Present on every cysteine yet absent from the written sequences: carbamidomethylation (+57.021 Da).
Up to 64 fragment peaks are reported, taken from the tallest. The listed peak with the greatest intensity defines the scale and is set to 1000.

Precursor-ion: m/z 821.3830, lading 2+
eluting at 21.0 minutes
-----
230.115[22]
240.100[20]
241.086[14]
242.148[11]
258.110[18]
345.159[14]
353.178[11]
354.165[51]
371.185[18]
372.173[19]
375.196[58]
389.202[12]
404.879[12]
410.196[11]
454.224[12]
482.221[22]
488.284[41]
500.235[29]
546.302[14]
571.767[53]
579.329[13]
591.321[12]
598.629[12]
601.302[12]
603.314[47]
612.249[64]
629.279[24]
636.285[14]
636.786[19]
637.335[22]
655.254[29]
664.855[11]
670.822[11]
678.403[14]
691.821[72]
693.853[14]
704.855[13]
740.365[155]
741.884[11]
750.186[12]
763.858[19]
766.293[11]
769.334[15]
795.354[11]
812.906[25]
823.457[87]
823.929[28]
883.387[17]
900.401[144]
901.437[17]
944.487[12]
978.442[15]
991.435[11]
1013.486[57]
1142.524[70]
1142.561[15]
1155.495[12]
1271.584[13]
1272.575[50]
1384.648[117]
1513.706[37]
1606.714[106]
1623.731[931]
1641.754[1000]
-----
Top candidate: QELEEICHDLEAR
Assignment confidence: 0.99
Alternatives: -
Mods: only the fixed ones
Chemical formula: C67H108N20O26S
Explained intensity: 55%
Backbone bonds with an ion: 10 of 12
Protein's organism: Mus musculus
Peaks accounted for:
ion	m/z
y3	375.196
y4	488.284
y5	603.314
y6	740.365
y7	900.401
y8	1013.486
y9	1142.524
y9^2	571.767
y10	1271.584
y10^2	636.285
y11	1384.648
y12	1513.706
b2	258.110
b3	371.185
b4	500.235
b5	629.279
y7-NH3	883.387
b2-H2O	240.100
b2-NH3	241.086
b3-H2O	353.178
b3-NH3	354.165
b4-H2O	482.221
b5-NH3	612.249
a2	230.115
precursor	1641.754
y10^2 M+1	636.786

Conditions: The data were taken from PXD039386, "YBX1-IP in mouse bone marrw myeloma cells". Sampled organism(s): Mus musculus. Sample conditions: material: bone marrow myeloma cells; treatment: immunoprecipitation with anti-YBX1 antibody; extract: YBX1 immunoprecipitate, in-gel trypsin digest. Enzyme used for proteolysis: trypsin. Note that the data were acquired on Q Exactive HF with CID fragmentation.